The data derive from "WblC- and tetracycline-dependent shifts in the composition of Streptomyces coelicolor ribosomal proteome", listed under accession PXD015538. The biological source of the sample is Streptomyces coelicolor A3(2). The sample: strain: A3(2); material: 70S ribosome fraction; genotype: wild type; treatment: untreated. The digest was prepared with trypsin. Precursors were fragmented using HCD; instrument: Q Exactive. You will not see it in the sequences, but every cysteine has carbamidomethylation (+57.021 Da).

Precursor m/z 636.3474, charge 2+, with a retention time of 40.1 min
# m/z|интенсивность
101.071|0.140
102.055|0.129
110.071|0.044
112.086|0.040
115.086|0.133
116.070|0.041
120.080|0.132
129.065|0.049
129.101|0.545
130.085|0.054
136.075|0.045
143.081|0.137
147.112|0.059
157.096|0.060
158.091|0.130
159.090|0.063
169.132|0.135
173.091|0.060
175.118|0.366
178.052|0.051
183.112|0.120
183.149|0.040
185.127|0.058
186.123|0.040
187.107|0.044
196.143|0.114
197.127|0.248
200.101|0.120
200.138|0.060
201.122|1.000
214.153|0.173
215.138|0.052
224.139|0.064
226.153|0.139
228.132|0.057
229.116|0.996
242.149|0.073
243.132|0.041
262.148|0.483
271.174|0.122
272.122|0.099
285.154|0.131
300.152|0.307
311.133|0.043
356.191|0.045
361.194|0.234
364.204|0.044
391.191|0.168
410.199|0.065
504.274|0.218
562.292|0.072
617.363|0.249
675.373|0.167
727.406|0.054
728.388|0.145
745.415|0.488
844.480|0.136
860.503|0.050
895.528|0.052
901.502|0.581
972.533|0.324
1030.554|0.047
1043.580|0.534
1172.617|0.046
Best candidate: VEAAGVQIIESR (99%)
Modified residues: none
Chemical formula: C54H94N16O19
Theoretical neutral mass: 1270.6881 Da
Error: -6.2 ppm
Matched intensity: 78%
Backbone bonds with an ion: 11 of 11
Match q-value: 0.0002
Source protein: F42a (f42a, Q9KIM1)
Residues: 215-226
Precursor neutral mass: 1270.680 Da
Stretches of unproven order: none
Matched peaks: 201.122 is a2 | 229.116 is b2 | 901.502 is y8 | 129.101 is internal-GV-CO | 1043.580 is y10 | 745.415 is y6 | 262.148 is y2 | 175.118 is y1 | 972.533 is y9 | 300.152 is b3 | 617.363 is y5 | 504.274 is y4 | 214.153 is internal-QI-CO | 391.191 is y3 | 728.388 is y6-NH3 | 101.071 is immonium Q | 143.081 is internal-AA | 844.480 is y7 | 115.086 is internal-AA-CO | 285.154 is internal-GVQ | 158.091 is y1-NH3 | 102.055 is immonium E | 200.101 is internal-AAG | 272.122 is internal-EAA | 242.149 is internal-QI | 410.199 is b5-H2O | 200.138 is internal-VQ-CO | 157.096 is internal-GV | 228.132 is internal-VQ | 727.406 is y6-H2O | 215.138 is internal-IE-CO | 129.065 is internal-AG | 1172.617 is y11 | 356.191 is internal-AGVQ | 364.204 is y6-H2O++ | 243.132 is internal-IE | 112.086 is immonium R-NH3